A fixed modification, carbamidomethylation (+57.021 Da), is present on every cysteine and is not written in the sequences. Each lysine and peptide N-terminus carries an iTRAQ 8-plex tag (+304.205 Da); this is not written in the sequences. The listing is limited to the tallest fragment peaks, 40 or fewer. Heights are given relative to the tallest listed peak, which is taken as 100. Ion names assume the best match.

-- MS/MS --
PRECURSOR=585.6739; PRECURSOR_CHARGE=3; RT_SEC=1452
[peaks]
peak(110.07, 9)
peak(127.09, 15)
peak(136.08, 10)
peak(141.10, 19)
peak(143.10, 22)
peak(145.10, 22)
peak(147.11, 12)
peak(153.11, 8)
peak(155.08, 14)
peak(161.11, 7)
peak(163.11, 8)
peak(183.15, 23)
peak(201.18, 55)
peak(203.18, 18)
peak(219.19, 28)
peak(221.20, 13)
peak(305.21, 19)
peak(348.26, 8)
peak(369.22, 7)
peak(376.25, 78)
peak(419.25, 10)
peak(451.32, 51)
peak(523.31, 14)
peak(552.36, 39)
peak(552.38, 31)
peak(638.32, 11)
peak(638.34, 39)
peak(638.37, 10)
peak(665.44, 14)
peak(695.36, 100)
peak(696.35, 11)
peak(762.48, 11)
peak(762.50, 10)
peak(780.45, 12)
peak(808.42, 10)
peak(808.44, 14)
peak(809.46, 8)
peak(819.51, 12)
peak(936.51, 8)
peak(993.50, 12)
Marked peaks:
m/z 695.36: b4+
m/z 376.25: b1+
m/z 451.32: y1+
m/z 638.34: b3+
m/z 552.36: y2+
m/z 305.21: whole tag
m/z 665.44: y3+
m/z 523.31: b2+
m/z 808.44: b5+
m/z 819.51: y5+
m/z 993.50: b7+
m/z 780.45: a5+
m/z 762.50: y4+
m/z 348.26: a1+
m/z 936.51: b6+
Best match: AFDGLQGPLTK
Confidence in the match: firm
Modifications: only the fixed ones; Calculated monoisotopic mass: 1754.0188 Da; Error: -10.8 ppm; Share of listed intensity explained: 52%; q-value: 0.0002; Precursor neutral mass: 1754.000 Da

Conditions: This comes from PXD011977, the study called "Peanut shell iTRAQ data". Sample from Arachis hypogaea. The proteins were cleaved with trypsin. For these measurements the instrument was TripleTOF 5600.